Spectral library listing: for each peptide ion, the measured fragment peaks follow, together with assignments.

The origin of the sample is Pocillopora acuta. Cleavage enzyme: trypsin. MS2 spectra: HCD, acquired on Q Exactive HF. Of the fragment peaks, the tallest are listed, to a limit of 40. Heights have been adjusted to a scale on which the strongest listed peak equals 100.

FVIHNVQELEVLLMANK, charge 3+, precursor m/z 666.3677
MZ: 872.536; I: 100,
MZ: 231.116; I: 43,
MZ: 203.121; I: 33,
MZ: 576.328; I: 20,
MZ: 1000.596; I: 20,
MZ: 739.398; I: 19,
MZ: 163.112; I: 18,
MZ: 228.134; I: 18,
MZ: 1099.664; I: 18,
MZ: 1008.516; I: 15,
MZ: 967.498; I: 14; id: b8,
MZ: 155.118; I: 14,
MZ: 943.446; I: 14,
MZ: 479.191; I: 12,
MZ: 422.171; I: 12,
MZ: 622.373; I: 12,
MZ: 175.119; I: 11,
MZ: 491.796; I: 10,
MZ: 983.561; I: 9,
MZ: 463.233; I: 9; id: y4,
MZ: 330.184; I: 9,
MZ: 201.123; I: 9,
MZ: 689.405; I: 9; id: y6,
MZ: 903.499; I: 9,
MZ: 227.175; I: 9,
MZ: 662.400; I: 8,
MZ: 147.113; I: 7; id: y1,
MZ: 1209.627; I: 7; id: b10,
MZ: 155.081; I: 7,
MZ: 788.474; I: 7; id: y7,
MZ: 261.157; I: 7; id: y2,
MZ: 199.180; I: 7,
MZ: 710.404; I: 6; id: b6,
MZ: 917.531; I: 6,
MZ: 332.193; I: 6; id: y3,
MZ: 909.507; I: 6,
MZ: 436.771; I: 6,
MZ: 838.457; I: 5; id: b7,
MZ: 183.149; I: 5,
MZ: 775.483; I: 5
Conf.: 99%

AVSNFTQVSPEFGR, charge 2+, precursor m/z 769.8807
MZ: 692.336; I: 100; id: y6,
MZ: 1020.512; I: 82; id: y9,
MZ: 136.076; I: 77,
MZ: 129.102; I: 75,
MZ: 120.081; I: 64; id: imm(F),
MZ: 791.406; I: 56; id: y7,
MZ: 605.305; I: 53; id: y5,
MZ: 919.463; I: 47; id: y8,
MZ: 143.118; I: 38; id: a2,
MZ: 175.119; I: 34; id: y1,
MZ: 110.072; I: 32,
MZ: 870.453; I: 30,
MZ: 1078.539; I: 30,
MZ: 147.113; I: 29,
MZ: 171.112; I: 27; id: b2,
MZ: 207.113; I: 27,
MZ: 201.123; I: 25,
MZ: 1167.578; I: 25; id: y10,
MZ: 202.082; I: 22; id: internal SN,
MZ: 371.138; I: 21,
MZ: 902.450; I: 21,
MZ: 265.118; I: 19,
MZ: 724.883; I: 17,
MZ: 379.206; I: 16; id: y3,
MZ: 442.173; I: 16,
MZ: 235.107; I: 16,
MZ: 183.113; I: 16,
MZ: 349.149; I: 16; id: internal SNF,
MZ: 173.128; I: 16,
MZ: 519.263; I: 15,
MZ: 1368.658; I: 15; id: y12,
MZ: 272.172; I: 15,
MZ: 724.373; I: 15,
MZ: 687.387; I: 14,
MZ: 1169.565; I: 14,
MZ: 282.180; I: 14,
MZ: 1001.547; I: 14,
MZ: 130.087; I: 14,
MZ: 232.140; I: 14; id: y2,
MZ: 1298.607; I: 13
Conf.: 99%

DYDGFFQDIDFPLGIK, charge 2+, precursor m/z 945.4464
MZ: 527.355; I: 100; id: y5,
MZ: 136.076; I: 81; id: imm(Y),
MZ: 251.103; I: 70; id: a2,
MZ: 1017.561; I: 65; id: y9,
MZ: 1292.695; I: 61; id: y11,
MZ: 1112.592; I: 53,
MZ: 147.113; I: 50; id: y1,
MZ: 1145.627; I: 47; id: y10,
MZ: 175.119; I: 47,
MZ: 674.430; I: 45; id: y6,
MZ: 1308.602; I: 42,
MZ: 789.459; I: 42; id: y7,
MZ: 1244.606; I: 38,
MZ: 213.087; I: 38,
MZ: 163.112; I: 37,
MZ: 183.149; I: 36; id: internal PL-28,
MZ: 1128.596; I: 35; id: y10-17,
MZ: 279.097; I: 35; id: b2,
MZ: 201.123; I: 33; id: internal DI-28,
MZ: 211.144; I: 29; id: internal PL,
MZ: 215.139; I: 29,
MZ: 927.480; I: 25,
MZ: 228.135; I: 25,
MZ: 317.221; I: 25; id: y3,
MZ: 185.092; I: 24,
MZ: 825.489; I: 24,
MZ: 902.515; I: 24,
MZ: 320.125; I: 23; id: internal DGF,
MZ: 570.223; I: 23,
MZ: 130.086; I: 23; id: y1-17,
MZ: 143.118; I: 22,
MZ: 920.461; I: 21,
MZ: 229.119; I: 21; id: internal DI,
MZ: 243.135; I: 21,
MZ: 1129.573; I: 21,
MZ: 353.149; I: 20,
MZ: 226.119; I: 20,
MZ: 304.135; I: 20,
MZ: 1096.531; I: 20,
MZ: 451.147; I: 20; id: b4
Conf.: 90%

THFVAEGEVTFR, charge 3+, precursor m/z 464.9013
MZ: 423.234; I: 100; id: y3,
MZ: 522.303; I: 79; id: y4,
MZ: 102.055; I: 53; id: imm(E),
MZ: 386.182; I: 53; id: b3,
MZ: 485.251; I: 38; id: b4,
MZ: 239.114; I: 37; id: b2,
MZ: 556.288; I: 27; id: b5,
MZ: 708.366; I: 27; id: y6,
MZ: 175.119; I: 27; id: y1,
MZ: 322.188; I: 25; id: y2,
MZ: 187.071; I: 21; id: internal EG,
MZ: 871.397; I: 16; id: b8,
MZ: 742.352; I: 15; id: b7,
MZ: 110.071; I: 13; id: imm(H),
MZ: 120.081; I: 13; id: imm(F),
MZ: 136.076; I: 12,
MZ: 130.050; I: 12,
MZ: 685.327; I: 10; id: b6,
MZ: 129.102; I: 10,
MZ: 159.076; I: 10; id: internal EG-28,
MZ: 651.343; I: 10; id: y5,
MZ: 305.160; I: 9; id: y2-17,
MZ: 412.195; I: 9,
MZ: 221.128; I: 9; id: internal TF-28,
MZ: 201.122; I: 8; id: internal VT,
MZ: 183.113; I: 8; id: internal VT-18,
MZ: 690.352; I: 8; id: y6-18,
MZ: 229.133; I: 8,
MZ: 173.128; I: 7; id: internal VT-28,
MZ: 158.093; I: 6; id: y1-17,
MZ: 170.044; I: 6,
MZ: 406.209; I: 6; id: y3-17,
MZ: 261.655; I: 6; id: y4(2+),
MZ: 201.087; I: 6; id: internal AE,
MZ: 379.206; I: 6,
MZ: 304.100; I: 5,
MZ: 528.287; I: 5,
MZ: 819.392; I: 5; id: y7-18,
MZ: 249.123; I: 5; id: internal TF,
MZ: 538.275; I: 5; id: b5-18
Conf.: 99%